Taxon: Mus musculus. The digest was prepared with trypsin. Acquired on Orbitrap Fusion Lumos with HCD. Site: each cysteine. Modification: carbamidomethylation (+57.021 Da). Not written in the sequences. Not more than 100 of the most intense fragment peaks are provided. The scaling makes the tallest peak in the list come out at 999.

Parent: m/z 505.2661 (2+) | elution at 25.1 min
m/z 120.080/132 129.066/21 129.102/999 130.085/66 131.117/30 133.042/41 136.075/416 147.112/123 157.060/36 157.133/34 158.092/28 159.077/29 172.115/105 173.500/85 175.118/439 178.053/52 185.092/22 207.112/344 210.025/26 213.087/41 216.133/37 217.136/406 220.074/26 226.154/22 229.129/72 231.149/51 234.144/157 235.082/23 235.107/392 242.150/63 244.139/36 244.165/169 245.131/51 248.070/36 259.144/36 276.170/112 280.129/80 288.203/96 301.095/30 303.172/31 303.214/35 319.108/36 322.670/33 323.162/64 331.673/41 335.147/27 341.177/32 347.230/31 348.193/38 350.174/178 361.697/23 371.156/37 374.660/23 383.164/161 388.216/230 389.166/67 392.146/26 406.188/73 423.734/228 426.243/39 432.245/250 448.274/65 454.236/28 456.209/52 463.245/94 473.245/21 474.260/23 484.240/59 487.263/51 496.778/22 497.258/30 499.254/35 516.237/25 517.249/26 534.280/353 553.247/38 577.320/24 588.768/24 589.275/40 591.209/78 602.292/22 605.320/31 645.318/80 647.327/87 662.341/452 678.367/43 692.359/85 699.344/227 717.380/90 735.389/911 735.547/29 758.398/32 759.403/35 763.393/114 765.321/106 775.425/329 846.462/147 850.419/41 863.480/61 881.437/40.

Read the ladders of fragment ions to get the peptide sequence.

Since the precursor at m/z 505.2661 has charge 2+, its neutral mass is 1008.518 Da.

For the y series, read from the C-terminus and start from water plus a proton (19.018):
y1 147.112: +128.094 = K
y2 303.214: +156.102 = R
y3 463.245: +160.031 = C(+57.02)
y4 534.280: +71.035 = A
y5 662.341: +128.061 = Q
y6 775.425: +113.084 = L/I
y7 846.462: +71.037 = A
What is left from the last y ion to MH+: 163.06 = Y

We read the b series from the N-terminus, starting from a proton (1.007):
b2 235.107: +234.100 = tentatively A + Y, or F + S, or H + P, order unknown
b3 348.193: +113.086 = L/I

The matching sequence is YALQACRK, which has a calculated mass of 1008.517 Da. Caveat: nothing in these steps tells L from I.

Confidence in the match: very high
Ion assignments: 129.102 y1-H2O+; 130.085 y1-NH3+; 133.042 C(cam) immonium; 136.075 Y immonium; 147.112 y1+; 207.112 a2+; 235.107 b2+; 303.214 y2+; 323.162 y5-NH3++; 331.673 y5++; 348.193 b3+; 388.216 y6++; 423.734 y7++; 463.245 y3+; 516.237 internal QACR; 534.280 y4+; 645.318 y5-NH3+; 662.341 y5+; 758.398 y6-NH3+; 775.425 y6+; 846.462 y7+
Likely interfering peptide: FKGTETISK (2+, m/z 505.78): 234.144 y2+; 276.170 b2+; 347.230 y3+; 448.274 y4+; 577.320 y5+; 678.367 y6+; 735.389 y7+; 863.480 y8+